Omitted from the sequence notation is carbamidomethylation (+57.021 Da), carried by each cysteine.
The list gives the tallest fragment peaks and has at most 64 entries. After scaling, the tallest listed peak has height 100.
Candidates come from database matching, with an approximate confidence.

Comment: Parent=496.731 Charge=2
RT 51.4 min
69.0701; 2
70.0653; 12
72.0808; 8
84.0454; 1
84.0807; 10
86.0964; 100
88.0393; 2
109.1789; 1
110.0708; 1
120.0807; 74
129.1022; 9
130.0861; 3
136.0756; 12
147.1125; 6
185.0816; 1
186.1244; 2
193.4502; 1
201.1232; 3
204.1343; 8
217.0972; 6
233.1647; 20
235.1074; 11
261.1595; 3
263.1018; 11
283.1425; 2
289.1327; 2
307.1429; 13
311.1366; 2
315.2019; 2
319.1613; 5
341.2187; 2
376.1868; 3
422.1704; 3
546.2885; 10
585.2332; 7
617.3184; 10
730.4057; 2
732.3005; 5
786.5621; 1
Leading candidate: IFFYDCK, 99%
PTMs: only the fixed ones
Chemical formula: C48H65N9O12S
Monoisotopic mass: 991.4473 Da
Share of listed intensity explained: 72%
Annotation: [(147.1125, "y1+"), (307.1429, "y2+"), (422.1704, "y3+"), (585.2332, "y4+"), (732.3005, "y5+"), (261.1595, "b2+"), (129.1022, "y1-H2O+"), (130.0861, "y1-NH3+"), (289.1327, "y2-H2O+"), (233.1647, "a2+"), (283.1425, "int(FY-CO)"), (311.1366, "int(FY)"), (84.0807, "K-NH3 immonium"), (86.0964, "L/I immonium"), (88.0393, "D immonium"), (120.0807, "F immonium"), (136.0756, "Y immonium")]

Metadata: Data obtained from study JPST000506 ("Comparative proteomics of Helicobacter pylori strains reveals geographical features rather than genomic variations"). Sample details: organism: Helicobacter pylori. Enzymatic digestion was performed using trypsin.